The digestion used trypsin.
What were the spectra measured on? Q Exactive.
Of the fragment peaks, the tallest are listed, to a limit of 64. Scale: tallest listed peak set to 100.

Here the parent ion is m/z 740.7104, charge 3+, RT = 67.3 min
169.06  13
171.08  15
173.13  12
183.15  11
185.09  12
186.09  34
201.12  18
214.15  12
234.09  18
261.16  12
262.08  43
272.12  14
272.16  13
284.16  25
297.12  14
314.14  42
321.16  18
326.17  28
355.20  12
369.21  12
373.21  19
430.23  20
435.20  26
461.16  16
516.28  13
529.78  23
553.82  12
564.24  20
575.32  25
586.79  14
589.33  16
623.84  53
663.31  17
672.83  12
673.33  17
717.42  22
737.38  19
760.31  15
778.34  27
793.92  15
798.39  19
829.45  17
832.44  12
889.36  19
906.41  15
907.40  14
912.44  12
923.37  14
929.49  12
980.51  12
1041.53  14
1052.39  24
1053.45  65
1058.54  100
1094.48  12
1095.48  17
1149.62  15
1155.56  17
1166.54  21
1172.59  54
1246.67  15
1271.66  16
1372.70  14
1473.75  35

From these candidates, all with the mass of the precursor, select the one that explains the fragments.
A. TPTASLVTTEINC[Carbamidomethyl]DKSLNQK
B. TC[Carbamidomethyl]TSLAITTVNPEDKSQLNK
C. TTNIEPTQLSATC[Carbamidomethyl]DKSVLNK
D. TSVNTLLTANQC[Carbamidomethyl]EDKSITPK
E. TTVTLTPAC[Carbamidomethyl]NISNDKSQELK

Choice B (TC[Carbamidomethyl]TSLAITTVNPEDKSQLNK). Tally of matched b and y ions: 3 for A, 16 for B, 2 for C, 0 for D and 1 for E.

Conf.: firm, 99%
Annotation: {"y2": 261.16, "y5": 589.33, "y6": 717.42, "y7": 832.44, "y9": 1058.54, "y9^2": 529.78, "y10": 1172.59, "y10^2": 586.79, "y11": 1271.66, "y12": 1372.70, "y13": 1473.75, "y13^2": 737.38, "y14^2": 793.92, "y15^2": 829.45, "y17^2": 929.49, "b2": 262.08, "y9-NH3": 1041.53, "y10-NH3": 1155.56, "a2": 234.09, "internal-SLA": 272.16, "internal-TSLA": 373.21}